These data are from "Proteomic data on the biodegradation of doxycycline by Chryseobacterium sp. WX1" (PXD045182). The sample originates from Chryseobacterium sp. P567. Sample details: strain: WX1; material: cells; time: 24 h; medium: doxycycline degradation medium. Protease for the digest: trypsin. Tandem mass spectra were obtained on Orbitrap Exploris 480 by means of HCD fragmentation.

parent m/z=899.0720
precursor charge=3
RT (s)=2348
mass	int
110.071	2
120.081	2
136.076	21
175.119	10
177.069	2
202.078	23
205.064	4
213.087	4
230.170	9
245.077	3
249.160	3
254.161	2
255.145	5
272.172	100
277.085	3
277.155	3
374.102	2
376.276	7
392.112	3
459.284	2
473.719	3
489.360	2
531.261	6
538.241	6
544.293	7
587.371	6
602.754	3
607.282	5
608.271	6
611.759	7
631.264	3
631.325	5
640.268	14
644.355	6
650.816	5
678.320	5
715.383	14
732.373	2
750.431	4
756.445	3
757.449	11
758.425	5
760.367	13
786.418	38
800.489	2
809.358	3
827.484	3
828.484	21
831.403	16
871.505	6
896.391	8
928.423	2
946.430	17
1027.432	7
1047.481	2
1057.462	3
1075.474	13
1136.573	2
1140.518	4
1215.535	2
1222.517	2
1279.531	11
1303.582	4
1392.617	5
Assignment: [+229.1629]-GQESEADEM[+15.9949]GLYLMSMAGYDPR
Chance of being right: 99%
Also possible: none
Modifications: a TMT 6/10/11-plex tag on the N-terminus and oxidation on M9; Chemical formula: C110[13C]4H176N27[15N]O41S3; Theoretical neutral mass: 2694.1814 Da; Mass error: +4.7 ppm; Backbone bonds with an ion: 17 of 21; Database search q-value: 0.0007; Protein: M48 family peptidase (EU348_13420, A0A411DP76); Protein positions: 194-215; Neutral mass: 2694.194 Da
Labelled peaks: 272.172 [y2], 136.076 [imm. Y], 946.430 [b7], 831.403 [b6], 760.367 [b5], 1075.474 [b8], 1279.531 [b10], 175.119 [y1], 230.170 [intact tag], 896.391 [y8], 1027.432 [y9], 544.293 [b3], 255.145 [y2-NH3], 678.320 [y6], 1392.617 [b11], 607.282 [y5], 631.325 [b4], 205.064 [int M[+15.9949]G], 1140.518 [y10], 1303.582 [y11], 213.087 [int DP], 245.077 [int DE], 809.358 [y7], 277.085 [int EM[+15.9949]], 277.155 [int LY], 392.112 [int DEM[+15.9949]], 249.160 [int LY-CO], 1057.462 [b8-H2O], 177.069 [int M[+15.9949]G-CO], 254.161 [y2-H2O], 374.102 [int DEM[+15.9949]-H2O], 1222.517 [b9], 732.373 [a5], 1047.481 [a8], 928.423 [b7-H2O], 1215.535 [b10-CH4SO]